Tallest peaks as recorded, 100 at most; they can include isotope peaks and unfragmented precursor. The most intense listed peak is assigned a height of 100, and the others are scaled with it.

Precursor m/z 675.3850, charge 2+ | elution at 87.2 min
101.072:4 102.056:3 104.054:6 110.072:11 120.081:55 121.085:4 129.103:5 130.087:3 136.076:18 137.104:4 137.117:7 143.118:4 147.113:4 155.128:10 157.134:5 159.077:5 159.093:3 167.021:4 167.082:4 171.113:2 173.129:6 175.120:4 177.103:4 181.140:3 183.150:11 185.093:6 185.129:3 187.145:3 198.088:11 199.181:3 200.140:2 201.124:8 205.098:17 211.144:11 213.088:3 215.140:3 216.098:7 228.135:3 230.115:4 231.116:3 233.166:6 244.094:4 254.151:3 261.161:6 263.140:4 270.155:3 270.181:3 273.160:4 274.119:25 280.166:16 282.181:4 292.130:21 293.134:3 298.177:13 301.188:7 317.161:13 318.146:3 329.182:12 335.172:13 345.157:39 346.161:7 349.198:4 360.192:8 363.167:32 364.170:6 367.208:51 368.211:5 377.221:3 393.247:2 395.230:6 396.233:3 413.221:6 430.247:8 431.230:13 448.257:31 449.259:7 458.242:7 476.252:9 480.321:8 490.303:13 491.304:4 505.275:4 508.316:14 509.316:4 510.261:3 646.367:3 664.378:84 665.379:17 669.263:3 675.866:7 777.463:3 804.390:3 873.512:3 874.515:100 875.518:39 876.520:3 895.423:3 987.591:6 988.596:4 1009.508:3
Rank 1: FGSAIPIPSLPDK(+8.01), firm
Monoisotopic mass: 1348.7482 Da
Mass error: +5.4 ppm
Bonds covered: 9 of 12
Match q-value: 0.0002
Protein: Sorting nexin-9 (SNX9, Q9Y5X1)
Neutral mass: 1348.755 Da
Order not fixed by the main ion series: F1-G2, P8-L10
Fragment matches: 120.081 is imm F, 121.085 is imm F 13C, 137.117 is y1-18, 155.128 is y1, 157.134 is internal-AI-28, 159.077 is internal-SA, 167.082 is internal-PS-18, 173.129 is internal-SL-28, 177.103 is a2, 183.150 is internal-IP-28, 185.093 is internal-PS, 185.129 is internal-AI, 198.088 is internal-GSA-18, 201.124 is internal-SL, 205.098 is b2, 211.144 is internal-IP, 213.088 is internal-PD, 216.098 is internal-GSA, 270.155 is y2, 274.119 is b3-18, 280.166 is internal-IPS-18, 282.181 is internal-AIP, 292.130 is b3, 293.134 is b3 13C, 298.177 is internal-IPS, 329.182 is internal-GSAI, 335.172 is a4, 345.157 is b4-18, 346.161 is b4-18 13C, 349.198 is y3-18, 363.167 is b4, 364.170 is b4 13C, 367.208 is y3, 368.211 is y3 13C, 395.230 is internal-PIPS, 396.233 is internal-PIPS 13C, 448.257 is a5, 449.259 is a5 13C, 458.242 is b5-18, 476.252 is b5, 508.316 is internal-PIPSL, 509.316 is internal-PIPSL 13C, 510.261 is internal-PSLPD, 646.367 is y6-18, 664.378 is y6, 665.379 is y6 13C, 777.463 is y7, 874.515 is y8, 875.518 is y8 13C, 876.520 is y8 13C2, 987.591 is y9, 988.596 is y9 13C

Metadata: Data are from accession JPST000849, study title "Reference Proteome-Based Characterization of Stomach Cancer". Sample from Homo sapiens. Experimental condition: strain: SNU-16; material: cells; health: stomach cancer; fraction: fraction 6. Digested with trypsin. Instrument: Q Exactive; fragmentation: HCD.